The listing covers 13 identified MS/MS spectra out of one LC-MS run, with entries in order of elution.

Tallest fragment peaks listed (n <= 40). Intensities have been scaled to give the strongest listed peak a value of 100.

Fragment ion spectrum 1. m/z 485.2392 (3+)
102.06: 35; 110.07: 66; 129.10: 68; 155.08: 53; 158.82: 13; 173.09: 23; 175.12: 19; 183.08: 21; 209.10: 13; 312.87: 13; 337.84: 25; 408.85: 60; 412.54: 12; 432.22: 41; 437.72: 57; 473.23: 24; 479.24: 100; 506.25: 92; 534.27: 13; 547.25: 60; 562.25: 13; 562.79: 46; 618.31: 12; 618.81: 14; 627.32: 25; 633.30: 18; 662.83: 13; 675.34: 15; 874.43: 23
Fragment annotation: 102.06 a1, 110.07 immonium H, 173.09 a2, 175.12 y1, 183.08 b2-H2O, 209.10 internal HA, 432.22 y3, 437.72 y7++, 479.24 parent-H2O+++, 506.25 y8++, 547.25 y4, 562.25 b5-H2O, 562.79 y9++, 618.31 y10-H2O++, 618.81 y10-NH3++, 627.32 y10++, 633.30 b6-H2O, 662.83 y11++, 675.34 y5, 874.43 y7
Best match: EAELHAQKDQER (firm, 99%)
Elemental formula: C59H96N20O23
Precursor error: +0.0 ppm
Matched intensity: 72%
Stretches of unproven order: A6-Q7, Q10-E11

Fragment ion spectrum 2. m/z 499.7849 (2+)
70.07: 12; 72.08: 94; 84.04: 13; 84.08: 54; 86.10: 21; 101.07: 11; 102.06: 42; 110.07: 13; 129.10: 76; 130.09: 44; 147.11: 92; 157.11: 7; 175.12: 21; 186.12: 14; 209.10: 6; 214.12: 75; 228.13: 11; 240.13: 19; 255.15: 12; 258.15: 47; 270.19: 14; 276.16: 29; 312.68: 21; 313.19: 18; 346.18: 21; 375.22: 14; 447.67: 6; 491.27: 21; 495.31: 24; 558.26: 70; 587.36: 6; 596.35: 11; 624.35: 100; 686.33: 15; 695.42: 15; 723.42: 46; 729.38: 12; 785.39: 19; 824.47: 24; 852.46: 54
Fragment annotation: 70.07 immonium P, 72.08 immonium V, 84.04 immonium E-H2O, 84.08 immonium K-NH3, 86.10 immonium L/I, 101.07 immonium Q, 102.06 immonium E, 129.10 y1-H2O, 130.09 y1-NH3, 147.11 y1, 258.15 y2-H2O, 270.19 b2, 276.16 y2, 312.68 b5++, 375.22 y3, 491.27 parent-NH3++, 495.31 b4, 596.35 a5, 624.35 b5, 695.42 a6, 723.42 b6, 729.38 y6, 824.47 a7, 852.46 b7
Best match: RLPQEVEK (firm, 99%)
Elemental formula: C43H75N13O14
Precursor error: -0.4 ppm
Matched intensity: 73%
Stretches of unproven order: R1-L2, P3-Q4

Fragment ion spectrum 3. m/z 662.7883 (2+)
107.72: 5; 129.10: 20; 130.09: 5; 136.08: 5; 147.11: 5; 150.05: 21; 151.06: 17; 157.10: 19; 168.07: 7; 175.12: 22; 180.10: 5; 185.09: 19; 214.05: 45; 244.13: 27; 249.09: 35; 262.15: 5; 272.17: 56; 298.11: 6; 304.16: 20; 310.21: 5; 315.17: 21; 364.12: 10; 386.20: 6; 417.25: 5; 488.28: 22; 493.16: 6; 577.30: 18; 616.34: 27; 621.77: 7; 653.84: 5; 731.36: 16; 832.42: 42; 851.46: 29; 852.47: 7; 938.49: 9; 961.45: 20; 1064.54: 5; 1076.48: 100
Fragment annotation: 175.12 y1, 185.09 b2-CH4SO, 249.09 b2, 304.16 y2, 364.12 b3, 417.25 y3, 488.28 y4, 493.16 b4, 616.34 y5, 731.36 y6, 832.42 y7, 961.45 y8, 1076.48 y9
Best match: TM[+15.9949]DETDQAIER (firm, 99%)
Elemental formula: C51H85N15O24S
Precursor error: +0.6 ppm
Matched intensity: 49%
Stretches of unproven order: T1-M2

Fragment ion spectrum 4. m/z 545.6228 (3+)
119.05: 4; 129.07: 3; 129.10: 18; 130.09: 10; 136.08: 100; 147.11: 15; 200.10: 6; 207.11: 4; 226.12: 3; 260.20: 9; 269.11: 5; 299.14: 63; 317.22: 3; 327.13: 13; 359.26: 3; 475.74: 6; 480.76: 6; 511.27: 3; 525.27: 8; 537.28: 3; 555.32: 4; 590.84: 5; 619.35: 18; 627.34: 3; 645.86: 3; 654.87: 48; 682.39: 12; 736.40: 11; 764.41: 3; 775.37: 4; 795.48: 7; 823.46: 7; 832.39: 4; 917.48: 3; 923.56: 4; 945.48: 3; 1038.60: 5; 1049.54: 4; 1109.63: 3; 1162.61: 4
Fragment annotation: 129.07 internal AG, 129.10 y1-H2O, 130.09 y1-NH3, 136.08 immonium Y, 147.11 y1, 200.10 internal AGA, 260.20 y2, 299.14 a2, 327.13 b2, 359.26 y3, 555.32 y10++, 590.84 y11++, 619.35 y12++, 645.86 y13-H2O++, 654.87 y13++, 682.39 y6, 736.40 y14++, 795.48 y7, 923.56 y8, 1038.60 y9, 1109.63 y10
Best match: YYAGAADKIHGEVLK (firm, 99%)
Elemental formula: C75H115N19O22
Precursor error: +0.1 ppm
Matched intensity: 82%
Stretches of unproven order: H10-E12

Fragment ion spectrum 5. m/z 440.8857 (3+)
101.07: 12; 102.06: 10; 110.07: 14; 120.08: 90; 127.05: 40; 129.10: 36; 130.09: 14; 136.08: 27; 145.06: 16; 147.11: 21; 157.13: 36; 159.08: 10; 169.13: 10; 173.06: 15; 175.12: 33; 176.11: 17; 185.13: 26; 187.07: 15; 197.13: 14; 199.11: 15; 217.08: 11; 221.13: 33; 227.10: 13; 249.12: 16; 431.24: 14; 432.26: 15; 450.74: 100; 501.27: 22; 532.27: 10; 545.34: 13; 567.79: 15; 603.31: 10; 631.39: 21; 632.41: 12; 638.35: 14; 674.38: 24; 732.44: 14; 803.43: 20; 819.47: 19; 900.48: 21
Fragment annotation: 102.06 immonium E, 120.08 immonium F, 145.06 a2, 173.06 b2, 175.12 y1, 199.11 internal TP, 221.13 internal FT-CO, 227.10 internal PE, 249.12 internal FT, 432.26 y3, 450.74 y7++, 501.27 y8++, 545.34 y4, 674.38 y5, 803.43 y6, 900.48 y7
Best match: GDFTPEELKER (firm, 99%)
Elemental formula: C57H89N15O21
Precursor error: -0.4 ppm
Matched intensity: 51%
Stretches of unproven order: G1-D2, K9-E10

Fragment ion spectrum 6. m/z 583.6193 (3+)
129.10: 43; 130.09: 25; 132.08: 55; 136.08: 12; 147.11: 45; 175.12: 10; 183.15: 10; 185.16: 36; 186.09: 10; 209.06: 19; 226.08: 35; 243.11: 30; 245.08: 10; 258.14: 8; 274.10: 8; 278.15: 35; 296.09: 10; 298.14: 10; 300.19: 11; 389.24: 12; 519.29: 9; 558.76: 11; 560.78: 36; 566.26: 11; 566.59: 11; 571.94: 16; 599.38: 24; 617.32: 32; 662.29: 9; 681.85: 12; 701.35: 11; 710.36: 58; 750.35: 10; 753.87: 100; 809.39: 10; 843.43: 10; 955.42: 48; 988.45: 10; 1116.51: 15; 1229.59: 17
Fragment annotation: 129.10 y1-H2O, 130.09 y1-NH3, 147.11 y1, 226.08 b2-NH3, 243.11 b2, 274.10 internal SGE, 278.15 y2, 519.29 y4, 560.78 y9++, 617.32 y10++, 681.85 y11++, 701.35 y12-H2O++, 710.36 y12++, 753.87 y13++, 809.39 y14-NH3++
Best match: NQSGEIC[+57.0215]IRGDQIMK (firm, 99%)
Elemental formula: C70H121N23O25S2
Precursor error: +0.9 ppm
Matched intensity: 55%
Stretches of unproven order: N1-Q2, C7-D11, Q12-I13

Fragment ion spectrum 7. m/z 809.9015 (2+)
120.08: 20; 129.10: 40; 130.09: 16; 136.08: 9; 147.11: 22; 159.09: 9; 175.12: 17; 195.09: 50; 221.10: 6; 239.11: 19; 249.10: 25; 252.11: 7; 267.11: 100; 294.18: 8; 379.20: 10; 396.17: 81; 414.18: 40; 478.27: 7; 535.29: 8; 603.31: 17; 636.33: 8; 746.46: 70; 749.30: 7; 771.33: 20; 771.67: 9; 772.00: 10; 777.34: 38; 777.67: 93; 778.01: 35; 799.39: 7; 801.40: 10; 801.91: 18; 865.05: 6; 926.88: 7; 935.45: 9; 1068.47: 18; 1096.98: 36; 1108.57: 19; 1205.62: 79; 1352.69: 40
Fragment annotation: 120.08 immonium F, 129.10 y1-H2O, 130.09 y1-NH3, 147.11 y1, 239.11 a2, 249.10 b2-H2O, 267.11 b2, 379.20 y3, 396.17 b3-H2O, 414.18 b3, 603.31 y10++, 1108.57 y9, 1205.62 y10, 1352.69 y11
Best match: HEFPPEKFVETMK (good, 90%)
Elemental formula: C75H111N17O21S
Precursor error: +1.4 ppm
Matched intensity: 50%
Stretches of unproven order: H1-E2, P5-E10, T11-M12

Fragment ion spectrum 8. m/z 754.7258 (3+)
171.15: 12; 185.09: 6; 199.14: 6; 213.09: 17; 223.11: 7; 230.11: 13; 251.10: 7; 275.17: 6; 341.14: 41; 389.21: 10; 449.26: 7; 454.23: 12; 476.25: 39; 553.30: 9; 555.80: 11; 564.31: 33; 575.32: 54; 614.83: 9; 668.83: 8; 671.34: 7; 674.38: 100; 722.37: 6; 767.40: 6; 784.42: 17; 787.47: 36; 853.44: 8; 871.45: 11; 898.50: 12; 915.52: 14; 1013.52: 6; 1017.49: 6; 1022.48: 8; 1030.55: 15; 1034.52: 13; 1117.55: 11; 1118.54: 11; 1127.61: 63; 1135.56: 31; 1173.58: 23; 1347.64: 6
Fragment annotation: 171.15 internal VV-CO, 185.09 internal SP, 199.14 internal VV, 213.09 internal PD, 223.11 internal YS-CO, 230.11 y5-NH3++, 251.10 internal YS, 275.17 y3, 341.14 internal PDQ, 389.21 y4, 449.26 y9-H2O++, 454.23 internal PDQI, 476.25 y5, 553.30 internal PDQIV, 555.80 y11-NH3++, 564.31 y11++, 575.32 y6, 671.34 b6, 674.38 y7, 767.40 b7-NH3, 784.42 b7, 787.47 y8, 898.50 y9-NH3, 915.52 y9, 1013.52 y10-NH3, 1030.55 y10, 1117.55 b10-H2O, 1118.54 b10-NH3, 1127.61 y11, 1135.56 b10, 1347.64 b12
Best match: LKEENGITYSPDQIVVSNGAK (firm, 99%)
Elemental formula: C98H160N26O35
Precursor error: +0.7 ppm
Matched intensity: 87%
Stretches of unproven order: L1-G6, T8-S10, G19-K21

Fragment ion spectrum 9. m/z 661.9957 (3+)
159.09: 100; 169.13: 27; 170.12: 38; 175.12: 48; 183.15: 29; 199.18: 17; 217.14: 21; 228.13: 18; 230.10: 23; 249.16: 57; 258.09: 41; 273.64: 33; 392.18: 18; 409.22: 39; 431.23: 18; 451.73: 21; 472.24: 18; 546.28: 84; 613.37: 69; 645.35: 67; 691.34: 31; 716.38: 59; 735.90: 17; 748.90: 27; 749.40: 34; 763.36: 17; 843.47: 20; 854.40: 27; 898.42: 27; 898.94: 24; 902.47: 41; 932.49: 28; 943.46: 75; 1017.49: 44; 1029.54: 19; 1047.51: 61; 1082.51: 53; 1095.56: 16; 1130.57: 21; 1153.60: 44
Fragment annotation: 159.09 immonium W, 175.12 y1, 273.64 y4++, 409.22 y3, 451.73 y7++, 546.28 y4, 645.35 y5, 716.38 y6, 902.47 y7, 1082.51 b9
Best match: KSEEAFYLNWAVHSFR (good, 90%)
Elemental formula: C93H130N24O25
Precursor error: +0.7 ppm
Matched intensity: 37%
Stretches of unproven order: K1-N9, S14-F15

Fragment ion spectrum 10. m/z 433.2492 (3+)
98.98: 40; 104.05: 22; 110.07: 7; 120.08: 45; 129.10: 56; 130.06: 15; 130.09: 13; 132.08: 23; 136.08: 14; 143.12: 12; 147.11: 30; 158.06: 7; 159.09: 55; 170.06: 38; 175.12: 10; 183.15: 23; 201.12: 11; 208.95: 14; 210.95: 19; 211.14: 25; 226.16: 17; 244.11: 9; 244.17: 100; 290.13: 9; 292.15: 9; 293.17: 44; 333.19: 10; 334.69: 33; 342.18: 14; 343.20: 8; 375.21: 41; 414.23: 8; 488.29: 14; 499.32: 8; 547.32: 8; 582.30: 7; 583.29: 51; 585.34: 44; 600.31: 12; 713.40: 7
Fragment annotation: 104.05 immonium M, 129.10 y1-H2O, 130.09 y1-NH3, 147.11 y1, 159.09 immonium W, 183.15 internal IP-CO, 211.14 internal IP, 226.16 y2-H2O, 244.11 b2, 244.17 y2, 292.15 b5-NH3++, 293.17 y5++, 342.18 internal PIM, 375.21 y3, 414.23 internal GIKD, 488.29 y4, 547.32 y10-H2O++, 582.30 b5-H2O, 583.29 b5-NH3, 585.34 y5, 600.31 b5, 713.40 b6
Best match: WGIKDIPIMPK (firm, 99%)
Elemental formula: C62H100N14O14S
Precursor error: -0.5 ppm
Matched intensity: 65%
Stretches of unproven order: W1-G2, I3-D5

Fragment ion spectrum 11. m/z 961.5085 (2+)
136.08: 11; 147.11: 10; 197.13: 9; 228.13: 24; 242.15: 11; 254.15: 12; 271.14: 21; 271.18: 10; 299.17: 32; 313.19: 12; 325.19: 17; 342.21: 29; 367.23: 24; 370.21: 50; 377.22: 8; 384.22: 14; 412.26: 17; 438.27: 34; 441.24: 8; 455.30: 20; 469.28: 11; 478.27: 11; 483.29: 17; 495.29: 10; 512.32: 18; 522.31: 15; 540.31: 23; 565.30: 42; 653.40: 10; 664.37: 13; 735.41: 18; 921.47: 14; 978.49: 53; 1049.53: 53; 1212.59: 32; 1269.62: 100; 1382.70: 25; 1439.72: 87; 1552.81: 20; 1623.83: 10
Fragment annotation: 136.08 immonium Y, 147.11 y1, 228.13 b3, 242.15 internal VAA, 271.18 a4, 299.17 b4, 313.19 internal AALG, 342.21 a5, 370.21 b5, 377.22 y3, 455.30 a6, 478.27 y4, 483.29 b6, 512.32 a7, 522.31 b7-H2O, 540.31 b7, 565.30 y5, 653.40 b8, 664.37 y6, 735.41 y7, 921.47 y9, 978.49 y10, 1049.53 y11, 1212.59 y12, 1269.62 y13, 1382.70 y14, 1439.72 y15, 1552.81 y16, 1623.83 y17
Best match: AGVAALGLGYAGGEAVSTMVK (firm, 99%)
Elemental formula: C84H140N22O27S
Precursor error: +2.4 ppm
Matched intensity: 82%
Stretches of unproven order: A1-V3, G13-E14, M19-V20

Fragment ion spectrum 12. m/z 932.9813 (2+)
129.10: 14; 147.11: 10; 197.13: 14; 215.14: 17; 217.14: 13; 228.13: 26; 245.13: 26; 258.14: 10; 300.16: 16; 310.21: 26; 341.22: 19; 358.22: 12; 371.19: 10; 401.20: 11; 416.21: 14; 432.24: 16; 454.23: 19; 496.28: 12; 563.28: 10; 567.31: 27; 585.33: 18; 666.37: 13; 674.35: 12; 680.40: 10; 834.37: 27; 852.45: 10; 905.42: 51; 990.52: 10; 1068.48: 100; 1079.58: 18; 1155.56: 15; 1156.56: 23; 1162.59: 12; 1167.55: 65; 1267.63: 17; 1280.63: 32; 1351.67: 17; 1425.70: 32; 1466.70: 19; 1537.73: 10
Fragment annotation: 129.10 y1-H2O, 147.11 y1, 197.13 b2-H2O, 215.14 b2, 258.14 y2-H2O, 300.16 internal LAD, 310.21 b3-H2O, 371.19 internal LADA, 401.20 internal TLAD, 432.24 y4, 496.28 b5-H2O, 567.31 b6-H2O, 585.33 b6, 674.35 y6, 680.40 b7-H2O, 834.37 y7, 905.42 y8, 1068.48 y9, 1167.55 y10, 1280.63 y11, 1351.67 y12, 1466.70 y13, 1537.73 y14
Best match: LTLADALVYAC[+57.0215]NQGVEK (firm, 99%)
Elemental formula: C81H133N21O27S
Precursor error: +4.3 ppm
Matched intensity: 65%
Stretches of unproven order: L1-T2, N12-Q13, G14-E16

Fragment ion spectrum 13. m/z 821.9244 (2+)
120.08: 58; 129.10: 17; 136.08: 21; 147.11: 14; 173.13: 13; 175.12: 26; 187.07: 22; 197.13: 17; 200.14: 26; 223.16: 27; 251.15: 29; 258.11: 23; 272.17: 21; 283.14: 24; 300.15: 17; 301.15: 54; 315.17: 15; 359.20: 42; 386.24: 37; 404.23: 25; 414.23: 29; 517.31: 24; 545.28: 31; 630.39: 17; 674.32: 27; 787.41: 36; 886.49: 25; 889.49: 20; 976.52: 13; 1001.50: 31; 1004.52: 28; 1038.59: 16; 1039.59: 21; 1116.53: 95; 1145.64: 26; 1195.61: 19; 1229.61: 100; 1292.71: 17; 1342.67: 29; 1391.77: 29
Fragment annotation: 175.12 y1, 272.17 y2, 283.14 b3-H2O, 301.15 b3, 315.17 internal SNI, 359.20 y3, 386.24 a4, 414.23 b4, 545.28 y4, 674.32 y5, 787.41 y6, 886.49 y7, 1001.50 y8, 1116.53 y9, 1229.61 y10
Best match: VSNIIDDVLEWSPR (firm, 99%)
Elemental formula: C73H115N19O24
Precursor error: -1.2 ppm
Matched intensity: 51%
Stretches of unproven order: V1-N3

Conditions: Cleaved with trypsin. The instrument in this experiment was Q Exactive HF.